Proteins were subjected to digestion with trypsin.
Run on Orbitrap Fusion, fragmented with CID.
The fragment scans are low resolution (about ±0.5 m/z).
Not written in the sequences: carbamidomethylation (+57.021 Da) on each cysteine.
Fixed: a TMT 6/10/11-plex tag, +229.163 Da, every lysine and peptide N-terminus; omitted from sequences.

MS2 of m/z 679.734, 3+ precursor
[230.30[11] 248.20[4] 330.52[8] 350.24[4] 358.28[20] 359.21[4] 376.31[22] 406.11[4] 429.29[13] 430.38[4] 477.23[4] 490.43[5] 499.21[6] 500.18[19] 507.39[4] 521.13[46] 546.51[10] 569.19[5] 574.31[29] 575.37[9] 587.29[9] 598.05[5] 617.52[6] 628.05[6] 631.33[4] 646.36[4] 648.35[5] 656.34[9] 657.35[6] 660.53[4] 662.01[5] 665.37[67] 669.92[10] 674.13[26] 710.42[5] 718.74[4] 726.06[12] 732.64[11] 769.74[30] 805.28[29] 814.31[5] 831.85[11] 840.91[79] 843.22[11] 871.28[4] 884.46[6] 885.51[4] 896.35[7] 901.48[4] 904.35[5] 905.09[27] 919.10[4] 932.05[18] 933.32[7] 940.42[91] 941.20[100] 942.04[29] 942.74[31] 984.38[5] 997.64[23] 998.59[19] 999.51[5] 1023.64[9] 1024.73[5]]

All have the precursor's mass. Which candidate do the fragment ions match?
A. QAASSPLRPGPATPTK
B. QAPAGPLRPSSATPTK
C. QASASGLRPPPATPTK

It's A: QAASSPLRPGPATPTK. Compare the matched b and y ions: 22 for A, 11 for B and 16 for C.

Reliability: high
Annotation: y15^2+ (840.91); b8^2+ (521.13); y13^2+ (769.74); y14^2+ (805.28); y3 (574.31); y8 (997.64); y1 (376.31); b1 or y1-H2O (358.28); b3 (500.18); b2 (429.29); y12^2+ (726.06); b13^2+ (732.64); b5-H2O (656.34); y3 iso1 (575.37); b4 (587.29); b7 (884.46); y8^2+ (499.21); b10^2+ (598.05); y2 (477.23); b2 iso1 (430.38); b7 iso1 (885.51)